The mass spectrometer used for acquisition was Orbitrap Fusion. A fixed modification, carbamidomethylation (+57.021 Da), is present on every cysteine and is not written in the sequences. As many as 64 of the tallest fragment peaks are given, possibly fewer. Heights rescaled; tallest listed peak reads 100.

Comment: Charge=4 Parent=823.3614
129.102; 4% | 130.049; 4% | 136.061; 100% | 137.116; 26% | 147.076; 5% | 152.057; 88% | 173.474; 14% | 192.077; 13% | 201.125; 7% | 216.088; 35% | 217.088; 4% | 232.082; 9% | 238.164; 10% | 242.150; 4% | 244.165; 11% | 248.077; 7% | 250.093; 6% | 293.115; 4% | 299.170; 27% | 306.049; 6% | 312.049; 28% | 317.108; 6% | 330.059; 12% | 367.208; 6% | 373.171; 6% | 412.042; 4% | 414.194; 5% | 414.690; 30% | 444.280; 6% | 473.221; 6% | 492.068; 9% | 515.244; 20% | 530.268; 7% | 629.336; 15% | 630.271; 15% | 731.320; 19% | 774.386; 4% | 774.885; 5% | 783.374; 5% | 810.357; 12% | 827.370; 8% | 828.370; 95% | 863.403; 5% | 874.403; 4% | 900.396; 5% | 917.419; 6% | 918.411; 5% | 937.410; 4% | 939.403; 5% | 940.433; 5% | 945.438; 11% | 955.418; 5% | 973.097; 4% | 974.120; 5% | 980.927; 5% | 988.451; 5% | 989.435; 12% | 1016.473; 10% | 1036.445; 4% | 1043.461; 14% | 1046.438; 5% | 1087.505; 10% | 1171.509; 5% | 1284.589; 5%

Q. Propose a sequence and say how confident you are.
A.
#1 TK(+8.01)EYVSNDAAQS(+79.97)DDEEK(+8.01)LQSQPTDTDGGR(+10.01) (confidence 0.98)

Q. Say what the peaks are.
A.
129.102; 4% [?] | 130.049; 4% [?] | 136.061; 100% [?] | 137.116; 26% [?] | 147.076; 5% [?] | 152.057; 88% [?] | 173.474; 14% [?] | 192.077; 13% [?] | 201.125; 7% [?] | 216.088; 35% [?] | 217.088; 4% [?] | 232.082; 9% [?] | 238.164; 10% [b2] | 242.150; 4% [y2] | 244.165; 11% [?] | 248.077; 7% [?] | 250.093; 6% [?] | 293.115; 4% [internal EY] | 299.170; 27% [y3] | 306.049; 6% [?] | 312.049; 28% [?] | 317.108; 6% [internal SND] | 330.059; 12% [?] | 367.208; 6% [b3] | 373.171; 6% [?] | 412.042; 4% [?] | 414.194; 5% [y4] | 414.690; 30% [y8^2] | 444.280; 6% [?] | 473.221; 6% [b8^2] | 492.068; 9% [?] | 515.244; 20% [y5] | 530.268; 7% [b4] | 629.336; 15% [b5] | 630.271; 15% [y6] | 731.320; 19% [y7] | 774.386; 4% [?] | 774.885; 5% [?] | 783.374; 5% [?] | 810.357; 12% [y8-18] | 827.370; 8% [?] | 828.370; 95% [y8] | 863.403; 5% [?] | 874.403; 4% [?] | 900.396; 5% [?] | 917.419; 6% [?] | 918.411; 5% [?] | 937.410; 4% [?] | 939.403; 5% [y9-17] | 940.433; 5% [?] | 945.438; 11% [b8] | 955.418; 5% [?] | 973.097; 4% [?] | 974.120; 5% [?] | 980.927; 5% [?] | 988.451; 5% [?] | 989.435; 12% [y18-98^2] | 1016.473; 10% [b9] | 1036.445; 4% [?] | 1043.461; 14% [y10] | 1046.438; 5% [?] | 1087.505; 10% [b10] | 1171.509; 5% [y11] | 1284.589; 5% [y12]